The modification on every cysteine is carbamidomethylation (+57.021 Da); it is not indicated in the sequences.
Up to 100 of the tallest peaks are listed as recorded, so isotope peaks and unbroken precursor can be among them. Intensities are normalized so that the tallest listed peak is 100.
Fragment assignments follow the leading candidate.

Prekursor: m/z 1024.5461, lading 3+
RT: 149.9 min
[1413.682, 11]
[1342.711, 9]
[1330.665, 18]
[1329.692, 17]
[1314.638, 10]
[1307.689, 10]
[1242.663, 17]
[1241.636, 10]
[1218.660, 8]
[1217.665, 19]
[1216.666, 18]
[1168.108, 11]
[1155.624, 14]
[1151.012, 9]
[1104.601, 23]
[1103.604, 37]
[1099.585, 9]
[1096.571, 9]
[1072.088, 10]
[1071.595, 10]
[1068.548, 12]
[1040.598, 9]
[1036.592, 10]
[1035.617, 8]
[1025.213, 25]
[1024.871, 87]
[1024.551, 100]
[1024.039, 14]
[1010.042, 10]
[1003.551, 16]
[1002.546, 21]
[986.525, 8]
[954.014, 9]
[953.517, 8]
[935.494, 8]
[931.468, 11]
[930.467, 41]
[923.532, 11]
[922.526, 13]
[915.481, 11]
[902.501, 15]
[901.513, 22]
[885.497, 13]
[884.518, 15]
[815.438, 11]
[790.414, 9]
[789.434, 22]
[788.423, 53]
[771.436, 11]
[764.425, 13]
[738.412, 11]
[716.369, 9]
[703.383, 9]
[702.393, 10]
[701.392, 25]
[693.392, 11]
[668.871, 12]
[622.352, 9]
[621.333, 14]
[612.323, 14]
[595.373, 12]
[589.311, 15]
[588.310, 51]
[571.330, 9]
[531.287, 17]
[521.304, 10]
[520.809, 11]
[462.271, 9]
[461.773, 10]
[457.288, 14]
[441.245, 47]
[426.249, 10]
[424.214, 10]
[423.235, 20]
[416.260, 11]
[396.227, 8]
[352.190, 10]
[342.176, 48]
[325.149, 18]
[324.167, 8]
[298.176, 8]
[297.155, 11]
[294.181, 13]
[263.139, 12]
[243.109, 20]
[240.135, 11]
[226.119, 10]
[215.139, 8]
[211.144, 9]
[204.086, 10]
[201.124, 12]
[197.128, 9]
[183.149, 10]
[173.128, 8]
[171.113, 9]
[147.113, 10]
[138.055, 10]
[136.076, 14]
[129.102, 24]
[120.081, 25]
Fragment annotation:
* 129.102 = y1-18
* 136.076 = imm(Y)
* 147.113 = y1
* 457.288 = y4
* 520.809 = y10^2+
* 571.330 = y5
* 612.323 = b11-18^2+
* 621.333 = b11^2+
* 668.871 = b12-18^2+
* 716.369 = b6
* 771.436 = y7
* 815.438 = b7
* 884.518 = y8
* 915.481 = b17^2+
* 930.467 = b8
* 931.468 = b8 isotope
* 1024.551 = precursor^3+
* 1040.598 = y10
* 1071.595 = y21^2+
* 1072.088 = y21^2+ isotope
* 1155.624 = y11
* 1241.636 = b11
* 1242.663 = y12
* 1329.692 = y13
Best candidate: YRIPADVDPLTITSSLSSDGVLTVNGPRK (confidence 90%)
Mods: none | Elemental formula: C134H223N37O45 | Calculated monoisotopic mass: 3070.6299 Da | Bond coverage: 13 of 28 | From protein: Alpha-crystallin B chain (CRYAB, P02511) | Residues: 122-150 | Stretches of unproven order: Y1-D6, P9-T11, I12-L16, G20-V21, T23-V24, G26-R28

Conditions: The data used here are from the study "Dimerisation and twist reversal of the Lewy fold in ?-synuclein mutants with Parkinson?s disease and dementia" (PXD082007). The sample was obtained from Homo sapiens. Conditions of this sample: material: brain; extract: sarkosyl-insoluble fraction; method: label-free LC-MS/MS, Q Exactive Plus. Cleavage enzyme: trypsin. Fragmentation: HCD.